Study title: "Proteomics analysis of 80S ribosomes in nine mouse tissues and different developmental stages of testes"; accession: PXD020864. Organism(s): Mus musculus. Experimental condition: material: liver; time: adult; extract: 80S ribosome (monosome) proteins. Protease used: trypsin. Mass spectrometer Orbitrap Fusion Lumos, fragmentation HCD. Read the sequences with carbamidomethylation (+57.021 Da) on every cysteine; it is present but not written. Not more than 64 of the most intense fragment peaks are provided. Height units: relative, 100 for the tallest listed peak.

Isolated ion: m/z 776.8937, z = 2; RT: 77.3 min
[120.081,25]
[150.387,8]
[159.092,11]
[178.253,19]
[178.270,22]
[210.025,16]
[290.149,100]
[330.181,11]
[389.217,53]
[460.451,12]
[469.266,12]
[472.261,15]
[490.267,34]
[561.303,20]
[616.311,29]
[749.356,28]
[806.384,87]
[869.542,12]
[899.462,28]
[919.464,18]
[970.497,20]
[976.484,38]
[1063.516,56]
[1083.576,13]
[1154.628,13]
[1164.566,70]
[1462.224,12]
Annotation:
- y6+, 561.303
- y8+ +GM, 749.356
- y9+ +G, 806.384
- y10+ +L, 919.464
- y11+ +G, 976.484
- y12+ +S, 1063.516
- y13+ +T, 1164.566
- b2+ +[Carbamyl]-VF, 290.149
- b3+ +V, 389.217
- b4+ +T, 490.267
- b6-H2O+, 616.311
- immonium F, 120.081
Possible peptides:
1) [Carbamyl]-VFVTSGLGGMSGAQAK, probability 90%
Mods: carbamylation on the N-terminus
Chemical formula: C66H109N19O22S
Calculated monoisotopic mass: 1551.7715 Da
Matched intensity: 71%
Bonds covered: 8 of 15
From protein: Urocanate hydratase (Uroc1, Q8VC12)
Protein positions: 243-258
Precursor neutral mass: 1551.773 Da